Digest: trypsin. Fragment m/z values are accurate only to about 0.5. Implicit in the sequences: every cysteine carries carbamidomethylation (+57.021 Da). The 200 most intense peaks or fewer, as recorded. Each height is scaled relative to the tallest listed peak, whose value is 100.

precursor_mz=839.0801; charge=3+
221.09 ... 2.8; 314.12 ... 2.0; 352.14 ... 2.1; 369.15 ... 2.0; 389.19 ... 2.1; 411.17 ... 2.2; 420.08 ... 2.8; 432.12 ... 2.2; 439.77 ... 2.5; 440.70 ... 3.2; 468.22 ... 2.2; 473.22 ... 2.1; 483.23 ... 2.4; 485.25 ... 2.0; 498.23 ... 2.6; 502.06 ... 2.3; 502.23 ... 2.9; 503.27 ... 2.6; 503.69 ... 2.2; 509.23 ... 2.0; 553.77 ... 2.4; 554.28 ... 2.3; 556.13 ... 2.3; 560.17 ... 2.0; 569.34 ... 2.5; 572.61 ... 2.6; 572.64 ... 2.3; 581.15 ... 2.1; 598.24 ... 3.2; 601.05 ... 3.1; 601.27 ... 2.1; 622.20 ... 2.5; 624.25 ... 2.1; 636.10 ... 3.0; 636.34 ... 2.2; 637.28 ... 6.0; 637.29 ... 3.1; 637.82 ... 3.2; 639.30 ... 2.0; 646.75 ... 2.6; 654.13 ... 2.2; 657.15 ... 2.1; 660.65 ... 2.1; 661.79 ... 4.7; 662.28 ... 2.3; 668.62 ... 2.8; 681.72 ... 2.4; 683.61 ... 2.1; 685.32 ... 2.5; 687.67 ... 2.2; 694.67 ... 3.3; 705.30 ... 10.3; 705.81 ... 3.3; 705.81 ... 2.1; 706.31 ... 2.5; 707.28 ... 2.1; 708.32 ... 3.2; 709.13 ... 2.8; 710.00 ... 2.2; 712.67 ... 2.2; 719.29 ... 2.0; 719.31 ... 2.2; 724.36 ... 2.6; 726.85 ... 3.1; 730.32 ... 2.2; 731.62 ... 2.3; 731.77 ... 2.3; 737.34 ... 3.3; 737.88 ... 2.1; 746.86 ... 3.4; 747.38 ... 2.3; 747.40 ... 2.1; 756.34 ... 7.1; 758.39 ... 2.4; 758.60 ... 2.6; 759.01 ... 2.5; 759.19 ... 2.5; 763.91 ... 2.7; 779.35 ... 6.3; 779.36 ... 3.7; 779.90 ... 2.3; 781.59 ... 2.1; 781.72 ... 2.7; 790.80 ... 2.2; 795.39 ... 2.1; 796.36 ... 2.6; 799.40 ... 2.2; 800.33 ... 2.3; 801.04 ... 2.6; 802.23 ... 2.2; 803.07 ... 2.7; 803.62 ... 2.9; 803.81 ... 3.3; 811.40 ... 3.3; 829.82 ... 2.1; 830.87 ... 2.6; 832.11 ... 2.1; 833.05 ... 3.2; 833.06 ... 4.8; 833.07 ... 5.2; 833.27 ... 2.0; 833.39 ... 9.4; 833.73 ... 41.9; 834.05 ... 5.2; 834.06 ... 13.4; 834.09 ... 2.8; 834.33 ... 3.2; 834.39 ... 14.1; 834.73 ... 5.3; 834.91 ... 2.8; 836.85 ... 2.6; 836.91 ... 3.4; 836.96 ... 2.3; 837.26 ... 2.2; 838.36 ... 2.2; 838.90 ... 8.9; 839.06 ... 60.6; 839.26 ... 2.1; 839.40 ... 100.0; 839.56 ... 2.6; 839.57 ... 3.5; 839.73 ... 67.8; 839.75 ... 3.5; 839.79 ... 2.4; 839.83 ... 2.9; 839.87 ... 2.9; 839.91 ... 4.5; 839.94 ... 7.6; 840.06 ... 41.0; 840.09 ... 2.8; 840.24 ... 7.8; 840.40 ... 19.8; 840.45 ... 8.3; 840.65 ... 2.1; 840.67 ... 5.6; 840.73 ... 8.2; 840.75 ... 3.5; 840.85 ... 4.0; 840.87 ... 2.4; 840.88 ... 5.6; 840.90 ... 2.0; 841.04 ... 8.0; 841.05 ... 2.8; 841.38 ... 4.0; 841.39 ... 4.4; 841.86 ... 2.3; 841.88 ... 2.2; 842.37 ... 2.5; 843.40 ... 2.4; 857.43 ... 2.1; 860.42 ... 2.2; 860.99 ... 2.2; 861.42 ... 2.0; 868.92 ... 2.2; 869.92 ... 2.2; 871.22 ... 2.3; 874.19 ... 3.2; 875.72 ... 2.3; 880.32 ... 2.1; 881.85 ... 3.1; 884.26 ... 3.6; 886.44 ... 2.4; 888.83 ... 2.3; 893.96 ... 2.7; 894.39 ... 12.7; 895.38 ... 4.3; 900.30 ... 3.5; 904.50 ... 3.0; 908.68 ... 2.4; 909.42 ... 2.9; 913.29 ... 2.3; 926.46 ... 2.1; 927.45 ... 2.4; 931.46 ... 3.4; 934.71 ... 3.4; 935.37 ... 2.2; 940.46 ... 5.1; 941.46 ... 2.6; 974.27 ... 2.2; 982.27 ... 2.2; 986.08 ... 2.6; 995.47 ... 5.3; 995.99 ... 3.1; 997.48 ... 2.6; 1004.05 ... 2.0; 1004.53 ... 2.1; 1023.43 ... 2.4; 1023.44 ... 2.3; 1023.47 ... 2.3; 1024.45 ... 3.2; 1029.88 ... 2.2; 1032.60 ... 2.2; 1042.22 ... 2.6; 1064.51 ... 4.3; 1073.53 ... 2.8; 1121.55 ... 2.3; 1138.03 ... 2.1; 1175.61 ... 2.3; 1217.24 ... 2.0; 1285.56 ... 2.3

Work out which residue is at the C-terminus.
Arginine (R)

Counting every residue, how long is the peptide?
21 residues in total.

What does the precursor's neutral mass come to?
Multiplying (m/z − 1.00728) by 3 gives a neutral mass of 2514.218 Da.

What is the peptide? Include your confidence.
QLFHPEQLISGK(gg)EDAANNYAR
Posterior probability: 0.98

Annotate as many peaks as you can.
b3+ = 389.19, y5+ = 637.28, y11++ = 661.79, y12++ = 705.30, y6+ = 708.32, b12++ = 746.86, y7+ = 779.35, prec-H2O+++ = 833.39, b7+ = 880.32, y8+ = 894.39, y8+ isotope = 895.38, b16++ = 940.46, y17++ = 995.47, y9+ = 1023.43, y18++ = 1064.51

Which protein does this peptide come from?
Tubulin alpha chain (TUBA, P33625), residues 85 to 105 (not unique: other genes encoding it, 1).